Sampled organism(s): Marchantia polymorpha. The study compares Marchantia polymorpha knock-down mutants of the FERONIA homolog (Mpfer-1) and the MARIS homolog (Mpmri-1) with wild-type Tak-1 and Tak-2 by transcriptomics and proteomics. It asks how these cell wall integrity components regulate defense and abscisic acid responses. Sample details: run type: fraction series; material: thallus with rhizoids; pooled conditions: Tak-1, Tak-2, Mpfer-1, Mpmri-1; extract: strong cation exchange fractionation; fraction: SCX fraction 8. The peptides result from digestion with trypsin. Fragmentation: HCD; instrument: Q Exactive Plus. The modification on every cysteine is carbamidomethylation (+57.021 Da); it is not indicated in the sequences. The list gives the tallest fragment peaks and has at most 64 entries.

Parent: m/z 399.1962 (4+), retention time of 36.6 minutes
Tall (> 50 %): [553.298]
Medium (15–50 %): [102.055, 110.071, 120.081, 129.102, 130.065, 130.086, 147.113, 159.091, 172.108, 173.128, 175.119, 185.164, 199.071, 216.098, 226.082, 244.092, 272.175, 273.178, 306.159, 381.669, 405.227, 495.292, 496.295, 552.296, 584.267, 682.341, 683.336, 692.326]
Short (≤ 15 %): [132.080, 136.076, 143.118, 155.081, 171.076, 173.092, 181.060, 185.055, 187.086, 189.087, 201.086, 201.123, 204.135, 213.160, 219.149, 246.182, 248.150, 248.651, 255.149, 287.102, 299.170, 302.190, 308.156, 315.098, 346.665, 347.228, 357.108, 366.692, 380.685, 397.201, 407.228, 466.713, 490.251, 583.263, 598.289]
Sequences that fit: {"AEVHHSVDGEWTVK": 0.90}
Chemical formula: C70H104N20O23; Error: -1.6 ppm; Backbone bonds with an ion: 6 of 13; Source protein: Cysteine proteinase inhibitor (AXG93_3292s1030, A0A176VSA1); Residues: 198-211; Protein's organism: Marchantia polymorpha; Precursor neutral mass: 1592.756 Da; Order not fixed by the main ion series: A1-E2, V3-V7, D8-G9, E10-W11
Ions assigned: {"102.055": "E immonium", "110.071": "H immonium", "129.102": "y1-H2O", "130.086": "y1-NH3", "147.113": "y1", "159.091": "W immonium", "173.092": "a2", "201.086": "b2", "246.182": "y2", "347.228": "y3", "380.685": "b7 2+", "466.713": "b9 2+"}